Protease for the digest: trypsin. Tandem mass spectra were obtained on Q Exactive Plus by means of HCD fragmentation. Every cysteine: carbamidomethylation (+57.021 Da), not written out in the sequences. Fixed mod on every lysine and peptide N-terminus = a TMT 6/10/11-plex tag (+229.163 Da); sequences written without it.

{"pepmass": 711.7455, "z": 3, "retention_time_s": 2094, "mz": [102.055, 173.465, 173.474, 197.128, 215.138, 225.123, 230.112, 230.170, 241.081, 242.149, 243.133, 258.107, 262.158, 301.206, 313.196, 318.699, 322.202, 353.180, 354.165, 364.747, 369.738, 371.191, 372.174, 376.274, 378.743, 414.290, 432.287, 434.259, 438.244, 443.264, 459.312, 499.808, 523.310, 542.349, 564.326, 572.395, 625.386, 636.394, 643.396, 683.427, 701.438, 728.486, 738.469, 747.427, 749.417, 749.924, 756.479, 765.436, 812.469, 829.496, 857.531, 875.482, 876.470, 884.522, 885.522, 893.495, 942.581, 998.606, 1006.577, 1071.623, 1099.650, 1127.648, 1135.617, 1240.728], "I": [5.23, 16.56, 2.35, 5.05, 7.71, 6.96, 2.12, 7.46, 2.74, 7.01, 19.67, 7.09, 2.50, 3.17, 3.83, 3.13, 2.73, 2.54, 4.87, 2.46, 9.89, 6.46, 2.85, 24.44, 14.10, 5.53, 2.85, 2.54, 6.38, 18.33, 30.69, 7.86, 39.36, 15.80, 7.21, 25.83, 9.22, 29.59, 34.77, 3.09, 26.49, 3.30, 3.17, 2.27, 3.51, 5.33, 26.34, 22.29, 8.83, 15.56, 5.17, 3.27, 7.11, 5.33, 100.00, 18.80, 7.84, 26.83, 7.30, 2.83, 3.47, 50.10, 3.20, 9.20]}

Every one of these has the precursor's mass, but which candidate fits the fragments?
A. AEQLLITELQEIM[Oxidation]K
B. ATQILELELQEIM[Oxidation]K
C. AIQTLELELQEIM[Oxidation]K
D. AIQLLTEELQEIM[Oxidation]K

The answer is C, AIQTLELELQEIM[Oxidation]K. b and y ions matched to peaks: 13 for A, 16 for B, 18 for C and 15 for D.

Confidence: 0.99
Assignments:
Imm-E: 102.055
TL-H2O internal: 197.128
TL internal: 215.138
LE-H2O internal: 225.123
QT internal: 230.112
intact tag: 230.170
IQ internal: 242.149
LE internal: 243.133
QE internal: 258.107
y2++: 262.158
b1+: 301.206
y3++: 318.699
ELQ-H2O internal: 353.180
ELE-H2O internal: 354.165
ELQ internal: 371.191
ELE internal: 372.174
y1+: 376.274
b2+: 414.290
y5-H2O++: 438.244
y2-CH4SO+: 459.312
y2+: 523.310
b3+: 542.349
y3-CH4SO+: 572.395
b4-H2O+: 625.386
y3+: 636.394
b4+: 643.396
y4-CH4SO+: 701.438
a5+: 728.486
b5-H2O+: 738.469
y4-H2O+: 747.427
b5+: 756.479
y4+: 765.436
y5-CH4SO+: 829.496
a6+: 857.531
y5-H2O+: 875.482
y5-NH3+: 876.470
b6+: 885.522
y5+: 893.495
y6-CH4SO+: 942.581
b7+: 998.606
y6+: 1006.577
y7-CH4SO+: 1071.623
a8+: 1099.650
b8+: 1127.648
y7+: 1135.617
b9+: 1240.728